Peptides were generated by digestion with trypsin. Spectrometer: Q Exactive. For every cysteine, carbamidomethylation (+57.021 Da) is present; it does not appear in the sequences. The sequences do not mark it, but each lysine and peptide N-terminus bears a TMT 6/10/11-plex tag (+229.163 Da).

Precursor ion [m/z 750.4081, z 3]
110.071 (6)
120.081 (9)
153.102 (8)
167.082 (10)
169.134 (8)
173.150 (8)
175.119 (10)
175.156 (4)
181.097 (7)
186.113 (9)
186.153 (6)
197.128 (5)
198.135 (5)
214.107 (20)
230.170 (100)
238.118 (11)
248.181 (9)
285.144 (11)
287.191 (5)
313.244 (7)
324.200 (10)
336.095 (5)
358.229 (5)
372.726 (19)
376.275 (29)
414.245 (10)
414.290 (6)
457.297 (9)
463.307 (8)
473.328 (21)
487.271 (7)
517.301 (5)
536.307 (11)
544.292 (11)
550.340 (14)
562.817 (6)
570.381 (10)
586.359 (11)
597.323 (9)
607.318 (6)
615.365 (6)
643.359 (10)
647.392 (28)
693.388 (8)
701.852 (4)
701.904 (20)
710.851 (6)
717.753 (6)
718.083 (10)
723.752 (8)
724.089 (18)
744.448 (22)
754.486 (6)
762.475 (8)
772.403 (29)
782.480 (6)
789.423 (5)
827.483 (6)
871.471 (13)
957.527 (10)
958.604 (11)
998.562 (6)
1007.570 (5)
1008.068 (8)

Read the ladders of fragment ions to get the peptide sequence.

A neutral mass of 2248.202 Da follows from the precursor at m/z 750.4081 with charge 3+.

Take water plus a proton (19.018) as the start and read the y series from the C-terminus:
y1 376.275: +357.257 = K(+229.16)
y2 536.307: +160.032 = C(+57.02)
y4 762.475: +226.168 = a gap consistent with L/I + L/I
y6 958.604: +196.129 = possibly P + V
The gap from the last y ion to the whole peptide (MH+) is 1290.61, which corresponds to a stretch of undetermined residues

b series from the N-terminal end, starting value H+ (1.007):
b1 287.191: +286.184 = G with the terminal +229.16
b2 358.229: +71.038 = A
b3 487.271: +129.042 = E
b4 544.292: +57.021 = G
b5 643.359: +99.067 = V
b6 772.403: +129.044 = E
b7 871.471: +99.068 = V

Given the precursor mass, the b ion at 871.471 and the y ion at 958.604 break bonds that are 420.14 apart: a stretch of undetermined residues

What the steps support is GAEGVEV{420.14}{196.129}{226.168}CK; they leave the rest open.

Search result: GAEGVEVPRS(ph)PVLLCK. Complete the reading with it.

The gap of 420.14 is PRS(ph), calculated 420.152.
The gap of 196.129 is PV, calculated 196.121.
The gap of 226.168 is LL, calculated 226.168.
The peptide's calculated mass is 2248.206 Da.

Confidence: 0.99
Peaks accounted for: whole tag at 230.170, b1 at 287.191, b2 at 358.229, y1 at 376.275, b3 at 487.271, y2 at 536.307, b4 at 544.292, b9²⁺ at 562.817, b10-H3PO4²⁺ at 597.323, a5 at 615.365, b5 at 643.359, precursor-H3PO4³⁺ at 717.753, precursor-H3PO4³⁺+i at 718.083, y4 at 762.475, b6 at 772.403, b7 at 871.471, y6 at 958.604